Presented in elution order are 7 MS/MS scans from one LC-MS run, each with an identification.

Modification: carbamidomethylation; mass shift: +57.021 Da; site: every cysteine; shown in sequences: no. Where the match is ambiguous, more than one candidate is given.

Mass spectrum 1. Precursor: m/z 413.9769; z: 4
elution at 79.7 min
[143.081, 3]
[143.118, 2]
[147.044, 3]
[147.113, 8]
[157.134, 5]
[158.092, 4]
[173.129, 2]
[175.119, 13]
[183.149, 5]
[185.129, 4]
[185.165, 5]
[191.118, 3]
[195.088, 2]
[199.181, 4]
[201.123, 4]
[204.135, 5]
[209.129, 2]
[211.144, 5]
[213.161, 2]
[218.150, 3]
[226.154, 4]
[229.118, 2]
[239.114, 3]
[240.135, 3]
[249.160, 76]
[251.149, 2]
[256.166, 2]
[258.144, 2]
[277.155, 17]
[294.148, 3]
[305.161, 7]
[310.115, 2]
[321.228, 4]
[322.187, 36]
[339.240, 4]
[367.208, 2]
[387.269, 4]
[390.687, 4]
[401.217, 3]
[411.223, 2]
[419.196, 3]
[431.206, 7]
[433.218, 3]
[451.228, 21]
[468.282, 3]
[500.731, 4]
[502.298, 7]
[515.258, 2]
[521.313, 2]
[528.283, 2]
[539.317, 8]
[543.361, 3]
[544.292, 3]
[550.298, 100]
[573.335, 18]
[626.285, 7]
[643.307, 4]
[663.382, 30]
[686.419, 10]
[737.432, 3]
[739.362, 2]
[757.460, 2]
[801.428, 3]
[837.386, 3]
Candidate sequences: {"TTHTGQILGSLIHM[+15.9949]K": "very likely, 90%"}
Precursor error: +4.2 ppm | Matched intensity: 8% | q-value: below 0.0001 | Protein match: Carboxylic ester hydrolase (Ces2h, Q32Q55)
Labelled peaks:
[143.081, 3] "n/a"
[143.118, 2] "n/a"
[147.044, 3] "n/a"
[147.113, 8] "y1"
[157.134, 5] "n/a"
[158.092, 4] "n/a"
[173.129, 2] "n/a"
[175.119, 13] "n/a"
[183.149, 5] "n/a"
[185.129, 4] "n/a"
[185.165, 5] "n/a"
[191.118, 3] "n/a"
[195.088, 2] "n/a"
[199.181, 4] "n/a"
[201.123, 4] "n/a"
[204.135, 5] "n/a"
[209.129, 2] "n/a"
[211.144, 5] "n/a"
[213.161, 2] "n/a"
[218.150, 3] "n/a"
[226.154, 4] "n/a"
[229.118, 2] "n/a"
[239.114, 3] "n/a"
[240.135, 3] "n/a"
[249.160, 76] "n/a"
[251.149, 2] "n/a"
[256.166, 2] "n/a"
[258.144, 2] "n/a"
[277.155, 17] "n/a"
[294.148, 3] "y2"
[305.161, 7] "n/a"
[310.115, 2] "n/a"
[321.228, 4] "n/a"
[322.187, 36] "n/a"
[339.240, 4] "n/a"
[367.208, 2] "y3-64"
[387.269, 4] "n/a"
[390.687, 4] "n/a"
[401.217, 3] "y7^2"
[411.223, 2] "n/a"
[419.196, 3] "n/a"
[431.206, 7] "y3"
[433.218, 3] "n/a"
[451.228, 21] "n/a"
[468.282, 3] "n/a"
[500.731, 4] "n/a"
[502.298, 7] "n/a"
[515.258, 2] "n/a"
[521.313, 2] "n/a"
[528.283, 2] "n/a"
[539.317, 8] "n/a"
[543.361, 3] "n/a"
[544.292, 3] "y4"
[550.298, 100] "n/a"
[573.335, 18] "n/a"
[626.285, 7] "b6"
[643.307, 4] "n/a"
[663.382, 30] "n/a"
[686.419, 10] "n/a"
[737.432, 3] "y7-64"
[739.362, 2] "n/a"
[757.460, 2] "n/a"
[801.428, 3] "y7"
[837.386, 3] "n/a"

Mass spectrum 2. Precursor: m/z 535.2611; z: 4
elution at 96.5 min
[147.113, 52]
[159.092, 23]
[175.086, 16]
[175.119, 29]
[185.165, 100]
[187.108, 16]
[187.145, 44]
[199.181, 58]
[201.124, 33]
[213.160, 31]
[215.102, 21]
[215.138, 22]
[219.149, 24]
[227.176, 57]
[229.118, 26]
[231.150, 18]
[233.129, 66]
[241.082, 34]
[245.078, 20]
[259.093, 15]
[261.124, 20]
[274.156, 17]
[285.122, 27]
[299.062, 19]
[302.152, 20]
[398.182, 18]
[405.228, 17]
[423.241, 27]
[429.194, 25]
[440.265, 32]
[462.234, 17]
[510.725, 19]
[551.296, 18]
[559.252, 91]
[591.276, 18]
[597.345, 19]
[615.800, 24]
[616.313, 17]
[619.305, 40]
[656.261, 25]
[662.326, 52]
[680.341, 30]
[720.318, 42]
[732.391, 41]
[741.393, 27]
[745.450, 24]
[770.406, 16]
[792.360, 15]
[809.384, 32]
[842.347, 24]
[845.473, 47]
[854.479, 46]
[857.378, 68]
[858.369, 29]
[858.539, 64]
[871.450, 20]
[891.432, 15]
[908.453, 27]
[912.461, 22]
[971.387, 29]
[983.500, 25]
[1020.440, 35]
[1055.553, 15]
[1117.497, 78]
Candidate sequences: {"KFFQEEVIPYHEEWEK": "near certain, 99%"}
Precursor error: -0.2 ppm | Matched intensity: 38% | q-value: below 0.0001 | Protein match: Long-chain specific acyl-CoA dehydrogenase, mitochondrial (Acadl, P15650)
Labelled peaks:
[147.113, 52] "y1"
[159.092, 23] "imm. W"
[175.086, 16] "n/a"
[175.119, 29] "n/a"
[185.165, 100] "n/a"
[187.108, 16] "n/a"
[187.145, 44] "n/a"
[199.181, 58] "n/a"
[201.124, 33] "n/a"
[213.160, 31] "n/a"
[215.102, 21] "n/a"
[215.138, 22] "n/a"
[219.149, 24] "n/a"
[227.176, 57] "n/a"
[229.118, 26] "n/a"
[231.150, 18] "n/a"
[233.129, 66] "n/a"
[241.082, 34] "n/a"
[245.078, 20] "n/a"
[259.093, 15] "n/a"
[261.124, 20] "n/a"
[274.156, 17] "n/a"
[285.122, 27] "n/a"
[299.062, 19] "n/a"
[302.152, 20] "n/a"
[398.182, 18] "internal PYH"
[405.228, 17] "b3-18"
[423.241, 27] "b3"
[429.194, 25] "y6^2"
[440.265, 32] "n/a"
[462.234, 17] "y3"
[510.725, 19] "y7^2"
[551.296, 18] "b4"
[559.252, 91] "y8^2"
[591.276, 18] "y4"
[597.345, 19] "n/a"
[615.800, 24] "y9^2"
[616.313, 17] "n/a"
[619.305, 40] "n/a"
[656.261, 25] "n/a"
[662.326, 52] "b5-18"
[680.341, 30] "b5"
[720.318, 42] "y5"
[732.391, 41] "n/a"
[741.393, 27] "n/a"
[745.450, 24] "n/a"
[770.406, 16] "n/a"
[792.360, 15] "b6-17"
[809.384, 32] "b6"
[842.347, 24] "internal PYHEEW"
[845.473, 47] "n/a"
[854.479, 46] "n/a"
[857.378, 68] "y6"
[858.369, 29] "n/a"
[858.539, 64] "n/a"
[871.450, 20] "n/a"
[891.432, 15] "b7-17"
[908.453, 27] "b7"
[912.461, 22] "n/a"
[971.387, 29] "n/a"
[983.500, 25] "n/a"
[1020.440, 35] "y7"
[1055.553, 15] "n/a"
[1117.497, 78] "y8"

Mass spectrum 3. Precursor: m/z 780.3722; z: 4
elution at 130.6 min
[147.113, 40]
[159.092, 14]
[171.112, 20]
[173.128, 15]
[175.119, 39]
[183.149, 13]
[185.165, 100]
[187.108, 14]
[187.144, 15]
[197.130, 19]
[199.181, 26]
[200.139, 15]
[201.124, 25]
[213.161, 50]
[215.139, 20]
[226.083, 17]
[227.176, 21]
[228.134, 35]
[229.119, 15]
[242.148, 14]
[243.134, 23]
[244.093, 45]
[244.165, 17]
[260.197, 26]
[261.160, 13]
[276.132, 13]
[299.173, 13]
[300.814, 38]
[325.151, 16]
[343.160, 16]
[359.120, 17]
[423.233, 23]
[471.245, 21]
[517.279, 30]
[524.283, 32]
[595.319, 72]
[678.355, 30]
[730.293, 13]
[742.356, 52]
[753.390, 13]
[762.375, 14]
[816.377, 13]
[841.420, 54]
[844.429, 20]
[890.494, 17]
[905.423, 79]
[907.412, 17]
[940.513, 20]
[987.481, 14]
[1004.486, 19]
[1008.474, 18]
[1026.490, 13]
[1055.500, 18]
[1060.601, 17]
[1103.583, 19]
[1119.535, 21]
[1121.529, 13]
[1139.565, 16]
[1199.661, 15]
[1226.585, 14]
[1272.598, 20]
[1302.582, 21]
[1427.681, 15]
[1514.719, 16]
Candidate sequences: {"LVEEVKELCDGLELENEDVYM[+15.9949]ATTFR": "very likely, 90%"}
Precursor error: +2.4 ppm | Matched intensity: 40% | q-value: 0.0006 | Protein match: Cytosolic 10-formyltetrahydrofolate dehydrogenase (Aldh1l1, P28037)
Labelled peaks:
[147.113, 40] "n/a"
[159.092, 14] "n/a"
[171.112, 20] "n/a"
[173.128, 15] "n/a"
[175.119, 39] "y1"
[183.149, 13] "n/a"
[185.165, 100] "a2"
[187.108, 14] "n/a"
[187.144, 15] "n/a"
[197.130, 19] "n/a"
[199.181, 26] "n/a"
[200.139, 15] "n/a"
[201.124, 25] "n/a"
[213.161, 50] "b2"
[215.139, 20] "n/a"
[226.083, 17] "n/a"
[227.176, 21] "n/a"
[228.134, 35] "n/a"
[229.119, 15] "n/a"
[242.148, 14] "n/a"
[243.134, 23] "n/a"
[244.093, 45] "n/a"
[244.165, 17] "n/a"
[260.197, 26] "n/a"
[261.160, 13] "n/a"
[276.132, 13] "n/a"
[299.173, 13] "n/a"
[300.814, 38] "n/a"
[325.151, 16] "n/a"
[343.160, 16] "n/a"
[359.120, 17] "internal NED"
[423.233, 23] "y3"
[471.245, 21] "b4"
[517.279, 30] "n/a"
[524.283, 32] "y4"
[595.319, 72] "y5"
[678.355, 30] "y6-64"
[730.293, 13] "n/a"
[742.356, 52] "y6"
[753.390, 13] "n/a"
[762.375, 14] "n/a"
[816.377, 13] "n/a"
[841.420, 54] "y7-64"
[844.429, 20] "n/a"
[890.494, 17] "n/a"
[905.423, 79] "y7"
[907.412, 17] "n/a"
[940.513, 20] "n/a"
[987.481, 14] "n/a"
[1004.486, 19] "y8"
[1008.474, 18] "n/a"
[1026.490, 13] "n/a"
[1055.500, 18] "n/a"
[1060.601, 17] "n/a"
[1103.583, 19] "n/a"
[1119.535, 21] "n/a"
[1121.529, 13] "n/a"
[1139.565, 16] "n/a"
[1199.661, 15] "n/a"
[1226.585, 14] "n/a"
[1272.598, 20] "b11"
[1302.582, 21] "n/a"
[1427.681, 15] "n/a"
[1514.719, 16] "b13"

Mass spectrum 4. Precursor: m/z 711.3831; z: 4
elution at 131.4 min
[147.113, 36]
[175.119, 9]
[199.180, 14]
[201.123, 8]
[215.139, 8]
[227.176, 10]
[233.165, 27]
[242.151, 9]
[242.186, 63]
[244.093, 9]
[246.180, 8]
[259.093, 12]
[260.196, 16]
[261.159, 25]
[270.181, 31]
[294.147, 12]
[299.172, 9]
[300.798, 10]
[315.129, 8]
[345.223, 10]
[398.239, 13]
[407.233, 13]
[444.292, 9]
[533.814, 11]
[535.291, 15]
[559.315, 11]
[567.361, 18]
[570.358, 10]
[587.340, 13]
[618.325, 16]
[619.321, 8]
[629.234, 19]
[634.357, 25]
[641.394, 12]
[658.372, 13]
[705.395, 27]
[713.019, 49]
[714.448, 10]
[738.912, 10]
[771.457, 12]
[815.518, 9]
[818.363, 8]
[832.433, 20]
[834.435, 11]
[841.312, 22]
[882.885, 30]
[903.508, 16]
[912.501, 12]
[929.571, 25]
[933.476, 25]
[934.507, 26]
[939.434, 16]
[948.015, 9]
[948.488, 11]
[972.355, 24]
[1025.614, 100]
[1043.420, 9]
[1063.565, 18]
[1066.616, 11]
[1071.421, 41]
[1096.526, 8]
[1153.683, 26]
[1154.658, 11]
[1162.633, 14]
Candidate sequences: {"KFNIDPLITHTLTLSEANEAVQLM[+15.9949]K": "very likely, 90%"}
Precursor error: +3.0 ppm | Matched intensity: 25% | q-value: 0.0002
Labelled peaks:
[147.113, 36] "y1"
[175.119, 9] "n/a"
[199.180, 14] "n/a"
[201.123, 8] "n/a"
[215.139, 8] "n/a"
[227.176, 10] "n/a"
[233.165, 27] "n/a"
[242.151, 9] "n/a"
[242.186, 63] "n/a"
[244.093, 9] "n/a"
[246.180, 8] "n/a"
[259.093, 12] "n/a"
[260.196, 16] "n/a"
[261.159, 25] "n/a"
[270.181, 31] "n/a"
[294.147, 12] "y2"
[299.172, 9] "internal AVQ"
[300.798, 10] "n/a"
[315.129, 8] "internal EAN"
[345.223, 10] "n/a"
[398.239, 13] "n/a"
[407.233, 13] "y3"
[444.292, 9] "n/a"
[533.814, 11] "n/a"
[535.291, 15] "y4"
[559.315, 11] "n/a"
[567.361, 18] "n/a"
[570.358, 10] "y5-64"
[587.340, 13] "n/a"
[618.325, 16] "b5"
[619.321, 8] "n/a"
[629.234, 19] "n/a"
[634.357, 25] "y5"
[641.394, 12] "y6-64"
[658.372, 13] "n/a"
[705.395, 27] "y6"
[713.019, 49] "n/a"
[714.448, 10] "n/a"
[738.912, 10] "b13-18^2"
[771.457, 12] "n/a"
[815.518, 9] "n/a"
[818.363, 8] "n/a"
[832.433, 20] "y15^2"
[834.435, 11] "y7"
[841.312, 22] "n/a"
[882.885, 30] "n/a"
[903.508, 16] "b16-18^2"
[912.501, 12] "b16^2"
[929.571, 25] "n/a"
[933.476, 25] "n/a"
[934.507, 26] "n/a"
[939.434, 16] "n/a"
[948.015, 9] "b17^2"
[948.488, 11] "y8"
[972.355, 24] "n/a"
[1025.614, 100] "n/a"
[1043.420, 9] "n/a"
[1063.565, 18] "n/a"
[1066.616, 11] "n/a"
[1071.421, 41] "n/a"
[1096.526, 8] "n/a"
[1153.683, 26] "n/a"
[1154.658, 11] "n/a"
[1162.633, 14] "b10-17"

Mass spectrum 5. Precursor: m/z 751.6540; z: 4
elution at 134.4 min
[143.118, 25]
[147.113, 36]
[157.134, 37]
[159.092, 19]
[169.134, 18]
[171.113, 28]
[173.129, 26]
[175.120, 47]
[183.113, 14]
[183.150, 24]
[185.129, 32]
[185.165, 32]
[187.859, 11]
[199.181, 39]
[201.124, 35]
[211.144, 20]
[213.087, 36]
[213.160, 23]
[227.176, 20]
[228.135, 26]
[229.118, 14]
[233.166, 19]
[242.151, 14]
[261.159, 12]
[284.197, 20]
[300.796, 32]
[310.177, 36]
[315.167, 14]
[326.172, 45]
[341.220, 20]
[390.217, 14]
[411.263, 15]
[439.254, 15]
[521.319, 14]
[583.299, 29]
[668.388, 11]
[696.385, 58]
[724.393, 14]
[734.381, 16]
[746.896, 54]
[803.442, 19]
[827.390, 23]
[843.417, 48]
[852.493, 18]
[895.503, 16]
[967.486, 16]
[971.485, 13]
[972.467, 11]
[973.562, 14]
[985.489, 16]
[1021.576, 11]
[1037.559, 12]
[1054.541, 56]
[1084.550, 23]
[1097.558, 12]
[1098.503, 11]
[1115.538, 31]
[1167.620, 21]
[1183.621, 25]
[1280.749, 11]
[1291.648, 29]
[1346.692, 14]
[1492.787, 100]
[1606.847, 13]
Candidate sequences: {"GLFHGAIM[+15.9949]QSGVALLPDLISDKSEVVYK": "near certain, 99%"}
Precursor error: +2.7 ppm | Matched intensity: 50% | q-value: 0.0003
Labelled peaks:
[143.118, 25] "a2"
[147.113, 36] "y1"
[157.134, 37] "n/a"
[159.092, 19] "n/a"
[169.134, 18] "n/a"
[171.113, 28] "b2"
[173.129, 26] "n/a"
[175.120, 47] "n/a"
[183.113, 14] "n/a"
[183.150, 24] "n/a"
[185.129, 32] "n/a"
[185.165, 32] "n/a"
[187.859, 11] "n/a"
[199.181, 39] "n/a"
[201.124, 35] "n/a"
[211.144, 20] "n/a"
[213.087, 36] "n/a"
[213.160, 23] "n/a"
[227.176, 20] "n/a"
[228.135, 26] "internal GVA"
[229.118, 14] "n/a"
[233.166, 19] "n/a"
[242.151, 14] "internal GAI"
[261.159, 12] "n/a"
[284.197, 20] "internal VAL"
[300.796, 32] "n/a"
[310.177, 36] "y2"
[315.167, 14] "internal SGVA"
[326.172, 45] "internal LPD"
[341.220, 20] "internal GVAL"
[390.217, 14] "n/a"
[411.263, 15] "n/a"
[439.254, 15] "internal LLPD"
[521.319, 14] "n/a"
[583.299, 29] "b6"
[668.388, 11] "a7"
[696.385, 58] "b7"
[724.393, 14] "y6"
[734.381, 16] "n/a"
[746.896, 54] "y13^2"
[803.442, 19] "y14^2"
[827.390, 23] "n/a"
[843.417, 48] "b8"
[852.493, 18] "y7"
[895.503, 16] "y16^2"
[967.486, 16] "n/a"
[971.485, 13] "b9"
[972.467, 11] "n/a"
[973.562, 14] "y18^2"
[985.489, 16] "n/a"
[1021.576, 11] "n/a"
[1037.559, 12] "n/a"
[1054.541, 56] "y9"
[1084.550, 23] "n/a"
[1097.558, 12] "n/a"
[1098.503, 11] "b11-17"
[1115.538, 31] "b11"
[1167.620, 21] "y10"
[1183.621, 25] "n/a"
[1280.749, 11] "n/a"
[1291.648, 29] "n/a"
[1346.692, 14] "n/a"
[1492.787, 100] "y13"
[1606.847, 13] "n/a"

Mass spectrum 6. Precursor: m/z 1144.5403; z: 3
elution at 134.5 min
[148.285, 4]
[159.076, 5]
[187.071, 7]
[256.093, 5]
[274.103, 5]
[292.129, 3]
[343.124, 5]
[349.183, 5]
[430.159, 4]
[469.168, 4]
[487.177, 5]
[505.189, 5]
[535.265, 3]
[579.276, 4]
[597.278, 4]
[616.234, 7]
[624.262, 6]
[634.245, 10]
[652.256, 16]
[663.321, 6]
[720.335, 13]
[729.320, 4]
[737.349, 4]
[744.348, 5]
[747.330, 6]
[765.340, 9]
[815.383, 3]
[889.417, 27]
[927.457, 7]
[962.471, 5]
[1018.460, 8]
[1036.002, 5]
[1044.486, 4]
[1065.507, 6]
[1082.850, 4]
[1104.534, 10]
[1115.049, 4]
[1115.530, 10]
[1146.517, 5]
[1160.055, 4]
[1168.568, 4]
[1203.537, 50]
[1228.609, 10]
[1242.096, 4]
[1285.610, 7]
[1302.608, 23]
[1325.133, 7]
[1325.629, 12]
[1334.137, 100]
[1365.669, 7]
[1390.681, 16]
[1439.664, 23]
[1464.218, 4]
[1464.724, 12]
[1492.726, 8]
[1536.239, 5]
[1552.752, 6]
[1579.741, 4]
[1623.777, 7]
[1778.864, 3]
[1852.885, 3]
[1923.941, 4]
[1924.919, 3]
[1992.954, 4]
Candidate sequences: {"DASSSGFLPSFQHFATQAIHVGQEPEQWSSR": "near certain, 99%"}
Precursor error: +0.7 ppm | Matched intensity: 87% | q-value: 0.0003 | Protein match: Cystathionine gamma-lyase (Cth, A0A0G2K3C5)
Labelled peaks:
[148.285, 4] "n/a"
[159.076, 5] "a2"
[187.071, 7] "b2"
[256.093, 5] "b3-18"
[274.103, 5] "b3"
[292.129, 3] "internal SGF"
[343.124, 5] "b4-18"
[349.183, 5] "y3"
[430.159, 4] "b5-18"
[469.168, 4] "n/a"
[487.177, 5] "b6-18"
[505.189, 5] "b6"
[535.265, 3] "y4"
[579.276, 4] "n/a"
[597.278, 4] "internal PSFQH"
[616.234, 7] "n/a"
[624.262, 6] "a7"
[634.245, 10] "b7-18"
[652.256, 16] "b7"
[663.321, 6] "y5"
[720.335, 13] "y12^2"
[729.320, 4] "n/a"
[737.349, 4] "a8"
[744.348, 5] "internal PSFQHF"
[747.330, 6] "b8-18"
[765.340, 9] "b8"
[815.383, 3] "n/a"
[889.417, 27] "y7"
[927.457, 7] "n/a"
[962.471, 5] "y17^2"
[1018.460, 8] "y8"
[1036.002, 5] "y18^2"
[1044.486, 4] "n/a"
[1065.507, 6] "b20^2"
[1082.850, 4] "n/a"
[1104.534, 10] "y19^2"
[1115.049, 4] "b21^2"
[1115.530, 10] "n/a"
[1146.517, 5] "y9"
[1160.055, 4] "y20-17^2"
[1168.568, 4] "y20^2"
[1203.537, 50] "y10"
[1228.609, 10] "n/a"
[1242.096, 4] "y21^2"
[1285.610, 7] "y22^2"
[1302.608, 23] "y11"
[1325.133, 7] "y23-18^2"
[1325.629, 12] "y23-17^2"
[1334.137, 100] "y23^2"
[1365.669, 7] "n/a"
[1390.681, 16] "y24^2"
[1439.664, 23] "y12"
[1464.218, 4] "y25^2"
[1464.724, 12] "y25^2 13C"
[1492.726, 8] "y26^2"
[1536.239, 5] "y27^2"
[1552.752, 6] "y13"
[1579.741, 4] "n/a"
[1623.777, 7] "y14"
[1778.864, 3] "n/a"
[1852.885, 3] "y16"
[1923.941, 4] "y17"
[1924.919, 3] "n/a"
[1992.954, 4] "b19"

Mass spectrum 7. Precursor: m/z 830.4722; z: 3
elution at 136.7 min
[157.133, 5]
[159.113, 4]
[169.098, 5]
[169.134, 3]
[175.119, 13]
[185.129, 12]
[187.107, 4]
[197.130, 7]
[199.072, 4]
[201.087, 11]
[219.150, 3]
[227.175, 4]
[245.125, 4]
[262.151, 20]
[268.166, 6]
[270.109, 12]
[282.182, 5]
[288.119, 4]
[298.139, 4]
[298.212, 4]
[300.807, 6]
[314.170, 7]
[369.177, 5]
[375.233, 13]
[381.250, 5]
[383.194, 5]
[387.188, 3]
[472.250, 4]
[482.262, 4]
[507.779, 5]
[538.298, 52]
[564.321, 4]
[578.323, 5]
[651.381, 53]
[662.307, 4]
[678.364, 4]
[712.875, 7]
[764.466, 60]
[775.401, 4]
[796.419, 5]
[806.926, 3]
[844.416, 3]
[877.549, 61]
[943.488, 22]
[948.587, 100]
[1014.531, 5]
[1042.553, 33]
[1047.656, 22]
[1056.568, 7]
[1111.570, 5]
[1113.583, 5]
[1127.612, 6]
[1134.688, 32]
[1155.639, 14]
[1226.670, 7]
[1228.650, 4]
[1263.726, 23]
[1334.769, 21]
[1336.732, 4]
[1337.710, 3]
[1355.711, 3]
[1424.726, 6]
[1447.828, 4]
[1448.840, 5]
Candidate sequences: {"VPALKDGDFVLAESVAILLYLSR": "near certain, 99%"}
Precursor error: +0.3 ppm | Matched intensity: 88% | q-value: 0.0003
Labelled peaks:
[157.133, 5] "internal AL-28"
[159.113, 4] "internal SV-28"
[169.098, 5] "internal PA"
[169.134, 3] "a2"
[175.119, 13] "y1"
[185.129, 12] "internal AL"
[187.107, 4] "internal SV"
[197.130, 7] "b2"
[199.072, 4] "n/a"
[201.087, 11] "internal AE"
[219.150, 3] "n/a"
[227.175, 4] "internal IL"
[245.125, 4] "y2-17"
[262.151, 20] "y2"
[268.166, 6] "b3"
[270.109, 12] "internal AES-18"
[282.182, 5] "internal PAL"
[288.119, 4] "internal AES"
[298.139, 4] "n/a"
[298.212, 4] "internal AIL"
[300.807, 6] "n/a"
[314.170, 7] "internal LAE"
[369.177, 5] "n/a"
[375.233, 13] "y3"
[381.250, 5] "b4"
[383.194, 5] "n/a"
[387.188, 3] "internal AESV"
[472.250, 4] "b9^2"
[482.262, 4] "n/a"
[507.779, 5] "n/a"
[538.298, 52] "y4"
[564.321, 4] "n/a"
[578.323, 5] "b11^2"
[651.381, 53] "y5"
[662.307, 4] "n/a"
[678.364, 4] "b13^2"
[712.875, 7] "b14-18^2"
[764.466, 60] "y6"
[775.401, 4] "n/a"
[796.419, 5] "b8"
[806.926, 3] "b16^2"
[844.416, 3] "n/a"
[877.549, 61] "y7"
[943.488, 22] "b9"
[948.587, 100] "y8"
[1014.531, 5] "n/a"
[1042.553, 33] "b10"
[1047.656, 22] "y9"
[1056.568, 7] "n/a"
[1111.570, 5] "n/a"
[1113.583, 5] "n/a"
[1127.612, 6] "n/a"
[1134.688, 32] "y10"
[1155.639, 14] "b11"
[1226.670, 7] "b12"
[1228.650, 4] "n/a"
[1263.726, 23] "y11"
[1334.769, 21] "y12"
[1336.732, 4] "n/a"
[1337.710, 3] "b13-18"
[1355.711, 3] "b13"
[1424.726, 6] "b14-18"
[1447.828, 4] "n/a"
[1448.840, 5] "n/a"

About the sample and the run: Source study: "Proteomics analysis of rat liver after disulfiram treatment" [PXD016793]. Material from Rattus norvegicus was analysed. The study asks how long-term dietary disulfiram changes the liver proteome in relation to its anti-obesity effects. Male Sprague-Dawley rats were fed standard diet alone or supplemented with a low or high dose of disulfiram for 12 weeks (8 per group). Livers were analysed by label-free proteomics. Recorded for this sample: strain: Sprague-Dawley; material: liver; treatment: disulfiram; dose: 100 mg/kg body weight; medium: standard diet; time: 12 weeks. Digestion: trypsin. For these measurements the instrument was Q Exactive and fragmentation was done by HCD.